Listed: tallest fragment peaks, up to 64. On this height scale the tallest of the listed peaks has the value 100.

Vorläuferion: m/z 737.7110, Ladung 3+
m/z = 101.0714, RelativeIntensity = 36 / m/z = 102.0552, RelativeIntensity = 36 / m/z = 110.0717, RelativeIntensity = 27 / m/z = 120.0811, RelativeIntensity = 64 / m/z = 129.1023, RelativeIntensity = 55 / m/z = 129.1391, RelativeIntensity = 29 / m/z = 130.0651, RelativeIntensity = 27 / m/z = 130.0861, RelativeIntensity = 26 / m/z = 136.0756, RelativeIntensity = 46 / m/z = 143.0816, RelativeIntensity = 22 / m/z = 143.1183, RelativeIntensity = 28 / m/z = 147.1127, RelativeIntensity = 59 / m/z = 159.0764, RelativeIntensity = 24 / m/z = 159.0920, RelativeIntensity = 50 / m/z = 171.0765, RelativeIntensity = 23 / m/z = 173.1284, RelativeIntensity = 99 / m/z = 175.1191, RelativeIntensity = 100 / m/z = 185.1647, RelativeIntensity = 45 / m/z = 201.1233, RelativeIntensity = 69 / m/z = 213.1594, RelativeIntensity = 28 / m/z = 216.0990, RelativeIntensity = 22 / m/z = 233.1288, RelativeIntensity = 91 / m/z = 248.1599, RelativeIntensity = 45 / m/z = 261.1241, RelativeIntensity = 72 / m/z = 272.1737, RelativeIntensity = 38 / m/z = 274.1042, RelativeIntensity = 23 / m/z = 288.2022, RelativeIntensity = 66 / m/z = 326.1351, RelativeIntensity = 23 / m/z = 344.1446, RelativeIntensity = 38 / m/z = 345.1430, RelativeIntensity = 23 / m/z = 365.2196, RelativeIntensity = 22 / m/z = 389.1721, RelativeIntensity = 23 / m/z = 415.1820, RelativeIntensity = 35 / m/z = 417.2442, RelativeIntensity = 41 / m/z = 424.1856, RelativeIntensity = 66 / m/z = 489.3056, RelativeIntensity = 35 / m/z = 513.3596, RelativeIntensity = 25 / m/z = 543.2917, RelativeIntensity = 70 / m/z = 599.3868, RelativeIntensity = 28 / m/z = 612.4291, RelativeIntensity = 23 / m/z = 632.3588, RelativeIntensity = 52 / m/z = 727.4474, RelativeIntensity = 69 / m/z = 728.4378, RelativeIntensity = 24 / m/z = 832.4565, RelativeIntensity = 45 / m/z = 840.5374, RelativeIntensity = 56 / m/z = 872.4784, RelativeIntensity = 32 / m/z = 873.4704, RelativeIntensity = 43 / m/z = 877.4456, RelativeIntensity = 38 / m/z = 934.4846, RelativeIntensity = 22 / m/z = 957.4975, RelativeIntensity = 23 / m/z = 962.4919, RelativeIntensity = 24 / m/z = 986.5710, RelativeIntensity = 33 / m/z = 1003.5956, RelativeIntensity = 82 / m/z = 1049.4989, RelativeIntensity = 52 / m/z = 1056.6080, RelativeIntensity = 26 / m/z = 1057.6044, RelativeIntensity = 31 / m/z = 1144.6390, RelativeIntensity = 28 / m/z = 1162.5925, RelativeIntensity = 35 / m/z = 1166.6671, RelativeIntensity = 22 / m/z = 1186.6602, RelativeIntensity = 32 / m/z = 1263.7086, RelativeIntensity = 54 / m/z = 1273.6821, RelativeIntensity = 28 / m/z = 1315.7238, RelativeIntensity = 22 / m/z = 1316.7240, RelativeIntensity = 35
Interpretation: GTDALAAALAH(cam)LSGFSQPPSSR (doubtful, 35%)
Precursor neutral mass: 2210.111 Da
Labelled peaks:
175.1191: y(1)
543.2917: y(5)
1049.4989: y(10)
1162.5925: y(11)
877.4456: y(17)^2+
159.0764: b(2)
274.1042: b(3)
345.1430: b(4)
101.0714: immonium Q
110.0717: immonium H
120.0811: immonium F

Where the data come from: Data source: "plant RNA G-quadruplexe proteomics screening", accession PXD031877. Taxon: Arabidopsis thaliana. Proteomics screen to find RNA G-quadruplex (rG4) binding proteins in Arabidopsis thaliana. Biotinylated rG4 bait or single-stranded RNA (for comparison) was used to pull down proteins from seedling lysate, with two biological repeats per bait. Biotin-RNA bound to streptavidin beads, pull-down from 7-day-old seedling lysate, elution by boiling in SDS loading buffer, SDS-PAGE, LC-MS/MS (Q Exactive HF-X), spectral counting. Experimental condition: material: 7-day-old seedling lysate. Digest: trypsin. Spectrometer: Q Exactive HF-X.